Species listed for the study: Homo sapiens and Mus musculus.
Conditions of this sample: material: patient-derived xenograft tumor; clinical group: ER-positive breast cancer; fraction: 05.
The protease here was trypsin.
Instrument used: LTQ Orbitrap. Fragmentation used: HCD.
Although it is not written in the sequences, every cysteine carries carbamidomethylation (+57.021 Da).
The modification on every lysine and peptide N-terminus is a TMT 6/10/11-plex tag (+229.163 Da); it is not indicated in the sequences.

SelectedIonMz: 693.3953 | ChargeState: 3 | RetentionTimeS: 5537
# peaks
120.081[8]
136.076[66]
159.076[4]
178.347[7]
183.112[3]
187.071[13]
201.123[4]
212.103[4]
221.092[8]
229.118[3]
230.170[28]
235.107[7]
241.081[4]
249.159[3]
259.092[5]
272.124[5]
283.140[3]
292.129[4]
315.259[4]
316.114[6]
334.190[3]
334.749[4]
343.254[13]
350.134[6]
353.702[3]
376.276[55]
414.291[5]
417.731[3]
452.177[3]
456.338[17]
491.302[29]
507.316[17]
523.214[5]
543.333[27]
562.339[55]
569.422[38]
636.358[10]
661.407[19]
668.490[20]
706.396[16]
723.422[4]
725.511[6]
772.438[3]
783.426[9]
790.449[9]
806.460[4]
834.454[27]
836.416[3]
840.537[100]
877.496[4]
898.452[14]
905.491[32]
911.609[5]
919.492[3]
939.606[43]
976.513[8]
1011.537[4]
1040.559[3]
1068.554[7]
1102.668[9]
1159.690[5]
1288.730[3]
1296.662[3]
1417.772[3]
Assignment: LLLVGDVYGEEVADK
Probability: 0.99
Modifications: only the fixed ones; Calculated monoisotopic mass: 2077.1713 Da; Mass error: -3.5 ppm; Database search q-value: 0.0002; From protein: Synaptojanin-2 (SYNJ2, O15056); Position in protein: 483-497; Protein's organism: Homo sapiens; Measured neutral mass: 2077.164 Da
Assignments: 136.08 is imm(Y), 159.08 is internal GE-CO, 187.07 is internal GE, 201.12 is internal EV-CO, 221.09 is internal YG, 229.12 is internal EV, 230.17 is whole tag, 241.08 is internal EE-H2O, 259.09 is internal EE, 272.12 is internal VGD, 315.26 is a1, 316.11 is internal GEE, 343.25 is b1, 350.13 is internal YGE, 376.28 is y1, 456.34 is b2, 491.30 is y2, 562.34 is y3, 569.42 is b3, 661.41 is y4, 668.49 is b4, 725.51 is b5, 772.44 is y5-H2O, 790.45 is y5, 840.54 is b6, 911.61 is a7, 919.49 is y6, 939.61 is b7, 976.51 is y7, 1102.67 is b8, 1159.69 is b9, 1288.73 is b10, 1417.77 is b11